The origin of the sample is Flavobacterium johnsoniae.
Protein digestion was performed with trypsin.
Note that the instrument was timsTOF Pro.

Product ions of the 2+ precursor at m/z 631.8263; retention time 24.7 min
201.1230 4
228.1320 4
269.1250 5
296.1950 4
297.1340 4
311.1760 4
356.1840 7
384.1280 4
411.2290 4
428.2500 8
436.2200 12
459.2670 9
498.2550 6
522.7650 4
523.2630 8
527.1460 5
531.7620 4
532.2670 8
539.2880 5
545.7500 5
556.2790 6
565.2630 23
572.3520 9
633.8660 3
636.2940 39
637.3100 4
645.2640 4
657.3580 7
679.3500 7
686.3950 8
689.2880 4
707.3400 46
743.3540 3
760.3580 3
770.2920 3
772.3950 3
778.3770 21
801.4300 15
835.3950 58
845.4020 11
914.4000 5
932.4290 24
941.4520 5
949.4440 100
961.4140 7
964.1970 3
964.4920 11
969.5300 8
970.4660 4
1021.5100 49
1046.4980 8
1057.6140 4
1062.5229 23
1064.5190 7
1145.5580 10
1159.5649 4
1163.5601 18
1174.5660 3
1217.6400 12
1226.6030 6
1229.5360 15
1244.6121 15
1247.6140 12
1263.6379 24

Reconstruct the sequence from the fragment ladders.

From precursor m/z 631.8263 and charge 2+, the neutral mass comes to 1261.638 Da.

y series, C-terminal end first, starting from the mass of water plus a proton (19.018):
y? 436.2200: +417.2022 = unidentified residues
y? 565.2630: +129.0430 = E
y? 636.2940: +71.0310 = A
y? 707.3400: +71.0460 = A
y? 778.3770: +71.0370 = A
y? 835.3950: +57.0180 = G
y? 949.4440: +114.0490 = N
y? 1062.5229: +113.0789 = L/I
y? 1163.5601: +101.0372 = T
Whole peptide (MH+) minus the last y ion: 99.09 = V

Reading from the N-terminal end, the b series starts at a proton (1.007):
b2 201.1230: +200.1157 = tentatively L/I + S, or T + V, order unknown
b4 428.2500: +227.1270 = tentatively A + R, or L/I + N, or Q + V, order unknown

Reading, N- to C-terminus: VTLNGAAAE[417.2022] (unresolved stretches are given as masses). Leu and Ile weigh the same, so both are written L.

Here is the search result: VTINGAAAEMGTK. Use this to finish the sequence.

MGTK weighs 417.205, for the gap of 417.2022.
Peptide mass: 1261.634 Da (calculated).

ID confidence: confident
Assignments: 201.1230: b2, 228.1320: int IN, 296.1950: b3-H2O, 411.2290: b4-NH3, 428.2500: b4, 436.2200: y4, 522.7650: y11-H2O 2+, 531.7620: y11 2+, 539.2880: b6-NH3, 565.2630: y5, 636.2940: y6, 707.3400: y7, 760.3580: y8-H2O, 778.3770: y8, 835.3950: y9, 932.4290: y10-NH3, 941.4520: b10-NH3, 949.4440: y10, 1062.5229: y11, 1145.5580: y12-H2O, 1163.5601: y12